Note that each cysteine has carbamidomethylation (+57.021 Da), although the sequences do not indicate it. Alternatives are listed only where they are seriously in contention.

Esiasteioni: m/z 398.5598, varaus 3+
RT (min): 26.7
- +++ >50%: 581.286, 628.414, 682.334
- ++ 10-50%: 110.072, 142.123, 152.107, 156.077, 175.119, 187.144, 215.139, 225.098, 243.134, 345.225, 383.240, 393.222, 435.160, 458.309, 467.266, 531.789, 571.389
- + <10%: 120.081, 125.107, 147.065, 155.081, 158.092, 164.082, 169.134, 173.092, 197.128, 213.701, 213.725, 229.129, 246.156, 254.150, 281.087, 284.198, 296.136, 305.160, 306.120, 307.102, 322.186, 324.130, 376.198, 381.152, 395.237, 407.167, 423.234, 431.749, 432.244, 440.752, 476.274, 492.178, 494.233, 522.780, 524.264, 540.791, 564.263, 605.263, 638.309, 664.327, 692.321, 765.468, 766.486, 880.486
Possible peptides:
1. LEAN[Deamidated]HGLLVAR | 99%
Elemental formula: C52H88N16O16; Share of listed intensity explained: 43%; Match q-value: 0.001; Organism: Homo sapiens
Marked peaks: 175.12: y1, 246.16: y2, 345.23: y3, 458.31: y4, 571.39: y5, 628.41: y6, 765.47: y7, 383.24: y7^2, 440.75: y8^2, 476.27: y9^2, 540.79: y10^2, 243.13: b2, 158.09: y1-NH3, 229.13: y2-NH3, 432.24: y8-NH3^2, 531.79: y10-H2O^2, 605.26: b6-H2O, 215.14: a2, 284.20: int(GLL), 324.13: int(AN[Deamidated]H), 381.15: int(AN[Deamidated]HG), 110.07: Imm-H

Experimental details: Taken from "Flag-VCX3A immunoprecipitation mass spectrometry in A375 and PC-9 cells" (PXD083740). Sample origin: Homo sapiens. The sample: material: nuclear extract; genotype: doxycycline-inducible 3xFlag-VCX3A; extract: anti-Flag immunoprecipitate. Proteins were cut into peptides with trypsin. MS/MS on Q Exactive HF, fragmentation by HCD.